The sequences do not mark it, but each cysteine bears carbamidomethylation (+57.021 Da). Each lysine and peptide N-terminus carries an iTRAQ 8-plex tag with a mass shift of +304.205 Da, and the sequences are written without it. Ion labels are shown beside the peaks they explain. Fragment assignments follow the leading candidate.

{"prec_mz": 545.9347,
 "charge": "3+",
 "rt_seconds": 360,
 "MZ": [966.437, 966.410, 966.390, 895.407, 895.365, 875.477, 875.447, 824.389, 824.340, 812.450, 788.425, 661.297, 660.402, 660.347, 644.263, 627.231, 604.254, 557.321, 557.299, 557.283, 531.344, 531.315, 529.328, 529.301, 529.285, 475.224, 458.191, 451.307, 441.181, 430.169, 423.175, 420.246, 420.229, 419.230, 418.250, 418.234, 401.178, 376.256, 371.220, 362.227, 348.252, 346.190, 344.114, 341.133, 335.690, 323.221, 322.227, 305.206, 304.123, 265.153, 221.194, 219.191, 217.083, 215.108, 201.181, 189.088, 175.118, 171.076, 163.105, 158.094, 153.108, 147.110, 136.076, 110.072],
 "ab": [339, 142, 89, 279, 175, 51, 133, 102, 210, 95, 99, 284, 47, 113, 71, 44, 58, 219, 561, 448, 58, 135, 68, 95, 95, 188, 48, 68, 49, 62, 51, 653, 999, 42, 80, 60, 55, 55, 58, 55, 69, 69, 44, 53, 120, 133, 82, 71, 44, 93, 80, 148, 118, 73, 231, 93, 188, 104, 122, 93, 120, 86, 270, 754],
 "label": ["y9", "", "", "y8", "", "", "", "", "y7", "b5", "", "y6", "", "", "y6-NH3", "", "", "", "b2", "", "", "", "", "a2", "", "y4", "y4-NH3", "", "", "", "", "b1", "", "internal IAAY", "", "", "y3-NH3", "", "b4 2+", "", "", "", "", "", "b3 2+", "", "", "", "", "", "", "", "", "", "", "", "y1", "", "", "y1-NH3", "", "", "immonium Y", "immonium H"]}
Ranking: {"DHIAAYGEGNER": "99%"}
Formula: C62[13C]7H106N21[15N]O24 | Precursor error: -8.1 ppm | Bonds covered: 8 of 11 | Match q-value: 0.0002 | Precursor neutral mass: 1634.782 Da | Order not shown by the fragments: G7-E8, G9-E11

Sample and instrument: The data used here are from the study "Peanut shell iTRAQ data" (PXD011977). The sample under study is from Arachis hypogaea. Experimental condition: run type: fraction series; material: shell; extract: high-pH reversed-phase peptide fraction; itraq channels: mixed treatment conditions. The sample was digested using trypsin. These spectra were measured on TripleTOF 5600.